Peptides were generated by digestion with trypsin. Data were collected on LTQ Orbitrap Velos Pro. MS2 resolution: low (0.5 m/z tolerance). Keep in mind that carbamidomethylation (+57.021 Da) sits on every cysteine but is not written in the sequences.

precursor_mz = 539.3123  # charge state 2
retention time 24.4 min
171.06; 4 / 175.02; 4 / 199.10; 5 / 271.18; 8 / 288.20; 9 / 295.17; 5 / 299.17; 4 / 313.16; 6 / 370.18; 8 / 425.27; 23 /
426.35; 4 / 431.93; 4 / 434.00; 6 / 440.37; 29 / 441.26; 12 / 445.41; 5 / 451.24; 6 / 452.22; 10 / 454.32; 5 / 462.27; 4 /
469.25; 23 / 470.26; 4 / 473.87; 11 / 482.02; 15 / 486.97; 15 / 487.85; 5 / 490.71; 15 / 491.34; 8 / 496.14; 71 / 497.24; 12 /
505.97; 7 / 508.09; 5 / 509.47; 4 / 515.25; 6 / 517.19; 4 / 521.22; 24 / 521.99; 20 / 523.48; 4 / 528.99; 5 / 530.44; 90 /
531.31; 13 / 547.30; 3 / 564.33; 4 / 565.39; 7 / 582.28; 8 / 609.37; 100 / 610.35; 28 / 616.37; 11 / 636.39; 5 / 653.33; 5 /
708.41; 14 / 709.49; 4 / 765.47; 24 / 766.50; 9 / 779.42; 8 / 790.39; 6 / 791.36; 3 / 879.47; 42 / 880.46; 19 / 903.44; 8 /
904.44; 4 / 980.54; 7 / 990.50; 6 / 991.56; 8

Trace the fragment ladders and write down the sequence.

Neutral precursor mass: 1076.610 Da, from m/z 539.3123 at charge 2+.

y ladder (C-terminus first), start = water + proton (19.018):
y1 175.02: +156.00 = R
y2 288.20: +113.18 = L/I
y3 425.27: +137.07 = H
y4 496.14: +70.87 = A
y5 609.37: +113.23 = L/I
y6 708.41: +99.04 = V
y7 765.47: +57.06 = G
y8 879.47: +114.00 = N
y9 980.54: +101.07 = T
MH+ - last y ion: 97.08 = P

b ions in order from the N-terminus, measured from a proton (1.007):
b2 199.10: +198.09 = a gap that may be P + T, or V + V (this step gives no order)
b3 313.16: +114.06 = N
b4 370.18: +57.02 = G
b5 469.25: +99.07 = V
b6 582.28: +113.03 = L/I
b7 653.33: +71.05 = A
b8 790.39: +137.06 = H
b9 903.44: +113.05 = L/I
From the end of the b ladder to the whole peptide (MH+, less water): 156.17 = R

Calculated mass 1076.609 Da; matched peptide PTNGVIAHLR. The ladders do not distinguish L from I.

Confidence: 99%
Peak labels:
a2: 171.06
y1: 175.02
b2: 199.10
y2-NH3: 271.18
y2: 288.20
b3-H2O: 295.17
b3: 313.16
b4: 370.18
y3: 425.27
y3 isotope: 426.35
y8++: 440.37
b5-H2O: 451.24
b5-NH3: 452.22
b5: 469.25
b5 isotope: 470.26
y9-H2O++: 482.02
y9++: 490.71
y4: 496.14
y4 isotope: 497.24
precursor-H2O++: 530.44
b6-H2O: 564.33
b6-NH3: 565.39
b6: 582.28
y5: 609.37
y5 isotope: 610.35
b7-NH3: 636.39
b7: 653.33
y6: 708.41
y6 isotope: 709.49
y7: 765.47
y7 isotope: 766.50
b8: 790.39
b8 isotope: 791.36
y8: 879.47
y8 isotope: 880.46
b9: 903.44
b9 isotope: 904.44
y9: 980.54